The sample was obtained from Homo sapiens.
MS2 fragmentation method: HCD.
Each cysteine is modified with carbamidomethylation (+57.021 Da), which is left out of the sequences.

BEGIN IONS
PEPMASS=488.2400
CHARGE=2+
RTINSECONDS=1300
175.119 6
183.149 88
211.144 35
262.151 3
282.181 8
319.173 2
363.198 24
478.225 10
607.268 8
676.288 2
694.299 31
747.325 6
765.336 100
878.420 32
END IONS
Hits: {"PLASEDTSR": "99%"}
PTMs: none
Elemental formula: C39H66N12O17
Mass error: -1.5 ppm
Organism: Homo sapiens
Neutral mass: 974.465 Da
Fragment assignments: [(175.119, "y1"), (183.149, "a2"), (211.144, "b2"), (262.151, "y2"), (282.181, "b3"), (363.198, "y3"), (478.225, "y4"), (607.268, "y5"), (676.288, "y6-H2O"), (694.299, "y6"), (747.325, "y7-H2O"), (765.336, "y7"), (878.420, "y8")]